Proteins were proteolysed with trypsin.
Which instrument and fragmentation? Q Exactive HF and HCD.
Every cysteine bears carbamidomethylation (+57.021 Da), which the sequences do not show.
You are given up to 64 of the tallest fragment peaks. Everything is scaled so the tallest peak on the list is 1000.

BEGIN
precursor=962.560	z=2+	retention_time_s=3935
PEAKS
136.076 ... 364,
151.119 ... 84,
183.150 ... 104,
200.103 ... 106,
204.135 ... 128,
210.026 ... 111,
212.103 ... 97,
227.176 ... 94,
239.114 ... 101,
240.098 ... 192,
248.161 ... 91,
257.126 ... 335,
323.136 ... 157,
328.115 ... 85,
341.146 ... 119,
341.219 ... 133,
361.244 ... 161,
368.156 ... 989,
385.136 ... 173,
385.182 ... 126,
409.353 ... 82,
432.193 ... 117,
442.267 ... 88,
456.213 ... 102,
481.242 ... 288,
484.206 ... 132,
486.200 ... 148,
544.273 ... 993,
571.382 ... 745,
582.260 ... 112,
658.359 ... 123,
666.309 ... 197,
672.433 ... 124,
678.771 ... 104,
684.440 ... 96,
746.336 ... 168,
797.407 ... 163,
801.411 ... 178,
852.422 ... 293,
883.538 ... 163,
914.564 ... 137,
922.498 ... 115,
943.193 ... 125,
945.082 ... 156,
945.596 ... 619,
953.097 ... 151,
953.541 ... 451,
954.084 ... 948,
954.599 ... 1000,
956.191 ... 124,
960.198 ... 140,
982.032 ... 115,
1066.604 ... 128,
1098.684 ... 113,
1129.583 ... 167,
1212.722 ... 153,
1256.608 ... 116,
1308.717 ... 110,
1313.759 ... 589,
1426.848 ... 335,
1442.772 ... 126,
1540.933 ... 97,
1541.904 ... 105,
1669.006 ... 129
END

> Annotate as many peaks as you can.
[(248.16, "y2"), (361.24, "y3"), (571.38, "y5"), (672.43, "y6"), (914.56, "y8"), (1098.68, "y10"), (1212.72, "y11"), (1313.76, "y12"), (1426.85, "y13"), (257.13, "b2"), (385.18, "b3"), (239.11, "b2-H2O"), (240.10, "b2-NH3"), (368.16, "b3-NH3"), (481.24, "b4-NH3"), (922.50, "b8-NH3"), (953.54, "prec-H2O^2"), (442.27, "int LLTN")]

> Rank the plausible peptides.
QQQLLTNLAELTPLLTK
Estimated probability: 99%

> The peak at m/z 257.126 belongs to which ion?
m/z 257.126 is identified as b2, representing the first 2 residues (QQ), charge 1+.